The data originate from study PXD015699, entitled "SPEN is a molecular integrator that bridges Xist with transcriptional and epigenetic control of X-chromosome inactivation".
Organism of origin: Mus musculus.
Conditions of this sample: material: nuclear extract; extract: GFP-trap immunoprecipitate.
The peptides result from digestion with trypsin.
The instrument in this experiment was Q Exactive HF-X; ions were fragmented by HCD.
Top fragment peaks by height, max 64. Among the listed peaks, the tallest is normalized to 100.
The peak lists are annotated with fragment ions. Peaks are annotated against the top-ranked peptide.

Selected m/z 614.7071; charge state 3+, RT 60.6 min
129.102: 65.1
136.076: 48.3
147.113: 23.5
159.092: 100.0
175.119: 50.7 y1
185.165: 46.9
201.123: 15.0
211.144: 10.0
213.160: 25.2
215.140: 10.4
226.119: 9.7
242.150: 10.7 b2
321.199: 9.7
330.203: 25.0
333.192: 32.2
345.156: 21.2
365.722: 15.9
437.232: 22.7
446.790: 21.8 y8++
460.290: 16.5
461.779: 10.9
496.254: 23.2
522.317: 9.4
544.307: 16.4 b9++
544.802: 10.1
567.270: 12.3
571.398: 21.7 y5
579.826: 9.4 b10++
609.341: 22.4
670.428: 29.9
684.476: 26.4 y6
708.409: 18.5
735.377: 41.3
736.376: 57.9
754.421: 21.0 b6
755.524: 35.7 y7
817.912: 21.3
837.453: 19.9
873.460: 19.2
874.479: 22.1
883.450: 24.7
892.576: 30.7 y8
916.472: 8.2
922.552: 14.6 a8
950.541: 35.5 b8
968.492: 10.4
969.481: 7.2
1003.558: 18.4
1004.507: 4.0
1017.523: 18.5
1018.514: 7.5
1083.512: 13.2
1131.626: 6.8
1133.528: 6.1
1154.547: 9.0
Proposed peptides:
1. LQEIRNPVHAIGLLIR: 0.90
Mods: none
Elemental formula: C83H144N26O21
Monoisotopic mass: 1841.0999 Da
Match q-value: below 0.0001
Protein: Nuclear pore complex protein Nup160 (Nup160, Q9Z0W3)
Species: Mus musculus
Observed mass: 1841.099 Da
Residues the ladder does not order: L1-Q2, E3-N6, P7-V8, G12-I15